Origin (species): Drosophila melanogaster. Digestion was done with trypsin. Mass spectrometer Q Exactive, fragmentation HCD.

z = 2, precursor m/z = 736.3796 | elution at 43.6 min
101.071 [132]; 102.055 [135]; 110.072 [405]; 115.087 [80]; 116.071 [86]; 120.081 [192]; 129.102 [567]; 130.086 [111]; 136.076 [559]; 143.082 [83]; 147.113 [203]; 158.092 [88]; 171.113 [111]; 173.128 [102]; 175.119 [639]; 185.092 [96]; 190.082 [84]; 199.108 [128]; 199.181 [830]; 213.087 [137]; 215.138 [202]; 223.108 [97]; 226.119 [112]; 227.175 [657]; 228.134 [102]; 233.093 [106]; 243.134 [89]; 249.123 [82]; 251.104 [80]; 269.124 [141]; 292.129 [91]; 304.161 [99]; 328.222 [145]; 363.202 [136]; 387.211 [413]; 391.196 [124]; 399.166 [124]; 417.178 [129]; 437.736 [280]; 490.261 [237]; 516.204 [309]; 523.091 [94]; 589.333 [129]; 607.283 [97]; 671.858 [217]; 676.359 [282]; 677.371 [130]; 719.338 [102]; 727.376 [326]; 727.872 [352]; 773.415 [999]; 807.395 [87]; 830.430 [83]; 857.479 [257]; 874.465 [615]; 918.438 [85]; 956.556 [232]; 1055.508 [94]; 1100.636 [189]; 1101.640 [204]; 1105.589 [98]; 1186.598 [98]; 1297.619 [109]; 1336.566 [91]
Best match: ERDDVGGAALALER (prob. 0.99)
Molecular formula: C60H102N20O23
Monoisotopic mass: 1470.7427 Da
Intensity explained: 23%
From protein: Serine/threonine-protein kinase PITSLRE (Pitslre, Q9VPC0)
Location: 67-80
Taxon: Drosophila melanogaster
Neutral mass: 1470.745 Da
Fragment ions:
101.071 [132] unassigned; 102.055 [135] a1; 110.072 [405] unassigned; 115.087 [80] unassigned; 116.071 [86] unassigned; 120.081 [192] unassigned; 129.102 [567] unassigned; 130.086 [111] unassigned; 136.076 [559] unassigned; 143.082 [83] unassigned; 147.113 [203] unassigned; 158.092 [88] y1-NH3; 171.113 [111] unassigned; 173.128 [102] unassigned; 175.119 [639] y1; 185.092 [96] unassigned; 190.082 [84] unassigned; 199.108 [128] unassigned; 199.181 [830] unassigned; 213.087 [137] unassigned; 215.138 [202] unassigned; 223.108 [97] unassigned; 226.119 [112] unassigned; 227.175 [657] unassigned; 228.134 [102] unassigned; 233.093 [106] unassigned; 243.134 [89] unassigned; 249.123 [82] unassigned; 251.104 [80] unassigned; 269.124 [141] b2-NH3; 292.129 [91] unassigned; 304.161 [99] y2; 328.222 [145] unassigned; 363.202 [136] unassigned; 387.211 [413] unassigned; 391.196 [124] unassigned; 399.166 [124] unassigned; 417.178 [129] unassigned; 437.736 [280] unassigned; 490.261 [237] unassigned; 516.204 [309] b4; 523.091 [94] unassigned; 589.333 [129] unassigned; 607.283 [97] unassigned; 671.858 [217] y13²⁺; 676.359 [282] unassigned; 677.371 [130] unassigned; 719.338 [102] unassigned; 727.376 [326] parent-H2O²⁺; 727.872 [352] parent-NH3²⁺; 773.415 [999] unassigned; 807.395 [87] unassigned; 830.430 [83] unassigned; 857.479 [257] y9; 874.465 [615] unassigned; 918.438 [85] unassigned; 956.556 [232] y10; 1055.508 [94] b11; 1100.636 [189] unassigned; 1101.640 [204] unassigned; 1105.589 [98] unassigned; 1186.598 [98] y12; 1297.619 [109] b13; 1336.566 [91] unassigned